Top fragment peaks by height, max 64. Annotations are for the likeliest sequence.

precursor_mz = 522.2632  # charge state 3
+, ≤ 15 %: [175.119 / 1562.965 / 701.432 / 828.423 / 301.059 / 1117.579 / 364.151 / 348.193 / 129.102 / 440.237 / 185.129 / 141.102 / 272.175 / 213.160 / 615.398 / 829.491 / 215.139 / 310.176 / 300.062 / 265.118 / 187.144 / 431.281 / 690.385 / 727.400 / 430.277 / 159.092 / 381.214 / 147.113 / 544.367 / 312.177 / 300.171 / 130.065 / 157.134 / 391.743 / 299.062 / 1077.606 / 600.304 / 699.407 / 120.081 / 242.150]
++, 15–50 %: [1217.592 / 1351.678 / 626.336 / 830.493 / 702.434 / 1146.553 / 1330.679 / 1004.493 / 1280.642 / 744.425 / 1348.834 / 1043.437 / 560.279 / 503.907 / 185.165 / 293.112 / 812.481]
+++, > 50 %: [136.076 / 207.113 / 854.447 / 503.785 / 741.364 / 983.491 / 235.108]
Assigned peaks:
  175.119 y1
  312.177 y2
  440.237 y3
  626.336 y5
  741.364 y6
  854.447 y7
  983.491 y8
  1146.553 y9
  1217.592 y10
  1330.679 y11
  235.108 b2
  348.193 b3
  207.113 a2
  157.134 int IA-CO
  185.129 int IA
  265.118 int YE-CO
  293.112 int YE
  364.151 int AYE
  136.076 immonium Y
Putative peptide: AYIAYELN(deam)SVQHR [0.99]
Mods: deamidation on N8; Precursor error: -0.2 ppm; Bond coverage: 10 of 12; Source protein: Acetyl-CoA carboxylase 1 (ACACA, Q13085); Precursor neutral mass: 1563.768 Da; Stretches of unproven order: A1-Y2, S9-V10

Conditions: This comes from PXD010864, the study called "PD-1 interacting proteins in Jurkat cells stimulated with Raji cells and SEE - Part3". The origin of the sample is Homo sapiens. Recorded for this sample: strain: Jurkat T cells with Raji B cells; material: cell lysate; extract: Strep-Tactin affinity purification of PD-1 complexes. Enzyme: trypsin. The instrument in this experiment was Orbitrap Fusion Lumos. The peak lists were processed by MaxQuant, which moves fragments of known charge to their 1+ m/z.